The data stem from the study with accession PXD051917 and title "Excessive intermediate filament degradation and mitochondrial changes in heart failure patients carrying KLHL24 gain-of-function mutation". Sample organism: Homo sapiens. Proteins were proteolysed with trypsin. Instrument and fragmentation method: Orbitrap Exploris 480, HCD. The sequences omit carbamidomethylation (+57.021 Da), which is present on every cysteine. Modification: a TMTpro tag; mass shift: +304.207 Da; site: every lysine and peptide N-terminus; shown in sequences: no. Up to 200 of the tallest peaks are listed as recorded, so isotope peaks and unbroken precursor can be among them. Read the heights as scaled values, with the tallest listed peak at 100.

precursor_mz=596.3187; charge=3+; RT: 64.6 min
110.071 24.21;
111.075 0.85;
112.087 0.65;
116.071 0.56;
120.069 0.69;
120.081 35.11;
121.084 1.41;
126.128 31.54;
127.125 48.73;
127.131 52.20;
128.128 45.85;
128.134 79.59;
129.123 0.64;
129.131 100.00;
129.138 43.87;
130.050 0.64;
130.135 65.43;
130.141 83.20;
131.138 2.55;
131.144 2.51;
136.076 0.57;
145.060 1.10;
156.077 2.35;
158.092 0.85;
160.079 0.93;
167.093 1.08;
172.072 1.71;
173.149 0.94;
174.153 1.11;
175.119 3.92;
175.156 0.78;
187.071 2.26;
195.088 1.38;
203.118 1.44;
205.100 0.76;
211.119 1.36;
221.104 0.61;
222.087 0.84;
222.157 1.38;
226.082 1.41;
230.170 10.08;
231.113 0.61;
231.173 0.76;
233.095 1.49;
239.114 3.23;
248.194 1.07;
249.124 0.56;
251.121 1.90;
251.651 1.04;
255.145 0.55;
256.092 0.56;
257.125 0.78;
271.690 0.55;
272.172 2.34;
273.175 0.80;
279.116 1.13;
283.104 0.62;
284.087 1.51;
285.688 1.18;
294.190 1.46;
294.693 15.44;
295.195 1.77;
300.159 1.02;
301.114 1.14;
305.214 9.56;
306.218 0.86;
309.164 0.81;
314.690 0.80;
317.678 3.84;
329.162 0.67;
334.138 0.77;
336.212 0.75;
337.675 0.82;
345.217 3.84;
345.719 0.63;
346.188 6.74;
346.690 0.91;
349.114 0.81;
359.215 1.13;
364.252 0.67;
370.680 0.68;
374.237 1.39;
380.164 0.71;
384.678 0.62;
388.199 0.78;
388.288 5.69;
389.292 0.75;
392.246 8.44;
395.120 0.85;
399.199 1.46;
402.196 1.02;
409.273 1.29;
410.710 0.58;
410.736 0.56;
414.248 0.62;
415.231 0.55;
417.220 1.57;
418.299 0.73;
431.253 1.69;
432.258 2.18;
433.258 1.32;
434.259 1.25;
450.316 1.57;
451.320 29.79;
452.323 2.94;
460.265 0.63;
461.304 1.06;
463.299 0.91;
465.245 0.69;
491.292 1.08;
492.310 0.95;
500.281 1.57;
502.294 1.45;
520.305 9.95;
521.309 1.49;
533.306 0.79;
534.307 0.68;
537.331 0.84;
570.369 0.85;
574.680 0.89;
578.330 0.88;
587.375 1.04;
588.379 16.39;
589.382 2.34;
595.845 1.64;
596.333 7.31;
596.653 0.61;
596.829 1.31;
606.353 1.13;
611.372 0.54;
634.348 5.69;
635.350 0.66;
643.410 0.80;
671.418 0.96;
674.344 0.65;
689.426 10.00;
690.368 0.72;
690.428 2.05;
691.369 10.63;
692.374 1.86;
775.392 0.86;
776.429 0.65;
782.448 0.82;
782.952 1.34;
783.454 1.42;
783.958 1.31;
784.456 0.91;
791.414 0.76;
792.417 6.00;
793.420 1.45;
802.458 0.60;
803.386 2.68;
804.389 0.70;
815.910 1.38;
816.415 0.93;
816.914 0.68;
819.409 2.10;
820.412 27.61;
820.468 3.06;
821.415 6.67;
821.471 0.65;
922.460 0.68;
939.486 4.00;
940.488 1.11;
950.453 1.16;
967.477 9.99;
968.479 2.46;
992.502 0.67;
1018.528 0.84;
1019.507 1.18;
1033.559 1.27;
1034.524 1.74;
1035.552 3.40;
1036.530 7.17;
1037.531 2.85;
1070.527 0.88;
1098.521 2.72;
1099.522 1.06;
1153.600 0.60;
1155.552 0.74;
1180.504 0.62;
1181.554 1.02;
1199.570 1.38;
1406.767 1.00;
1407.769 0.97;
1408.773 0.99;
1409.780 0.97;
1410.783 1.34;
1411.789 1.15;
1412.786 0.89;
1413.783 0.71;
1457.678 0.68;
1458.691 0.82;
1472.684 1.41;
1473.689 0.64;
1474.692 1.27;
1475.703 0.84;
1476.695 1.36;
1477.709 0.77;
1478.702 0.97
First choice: SQNGEFMTHK (prob. 99%)
Modifications: only the fixed ones | Calculated mass: 1785.9329 Da | Mass error: +0.8 ppm | Intensity explained: 84% | Protein: Caldesmon (CALD1, Q05682) | Protein positions: 493-502 | Order taken from the database: none
Labelled peaks: 451.32: y1 | 588.38: y2 | 294.69: y2 2+ | 689.43: y3 | 345.22: y3 2+ | 820.47: y4 | 410.74: y4 2+ | 1153.60: y7 | 392.25: b1 | 520.31: b2 | 634.35: b3 | 691.37: b4 | 820.41: b5 | 967.48: b6 | 1098.52: b7 | 1199.57: b8 | 570.37: y2-H2O | 671.42: y3-H2O | 336.21: y3-H2O 2+ | 802.46: y4-H2O | 502.29: b2-H2O | 674.34: b4-NH3 | 803.39: b5-NH3 | 950.45: b6-NH3 | 1181.55: b8-H2O | 364.25: a1 | 492.31: a2 | 606.35: a3 | 792.42: a5 | 939.49: a6 | 1070.53: a7 | 172.07: NG internal | 187.07: GE internal | 205.10: MT-CO internal | 211.12: TH-CO internal | 221.10: TH-H2O internal | 233.10: MT internal | 239.11: TH internal | 251.12: FM-CO internal | 279.12: FM internal | 283.10: NGE-H2O internal | 301.11: NGE internal | 334.14: GEF internal | 380.16: FMT internal | 110.07: immonium H | 120.08: immonium F | 305.21: intact tag | 126.13: tag reporter | 127.13: tag reporter | 127.13: tag reporter | 128.13: tag reporter | 128.13: tag reporter | 129.13: tag reporter | 129.14: tag reporter | 130.14: tag reporter | 130.14: tag reporter | 131.14: tag reporter | 131.14: tag reporter | 111.08: immonium H isotope | 121.08: immonium F isotope | 295.20: y2 2+ isotope | 306.22: intact tag isotope | 345.72: y3 2+ isotope | 452.32: y1 isotope | 521.31: b2 isotope | 589.38: y2 isotope | 635.35: b3 isotope | 690.43: y3 isotope | 692.37: b4 isotope | 793.42: a5 isotope | 804.39: b5-NH3 isotope | 821.42: b5 isotope | 821.47: y4 isotope | 940.49: a6 isotope | 968.48: b6 isotope | 1099.52: b7 isotope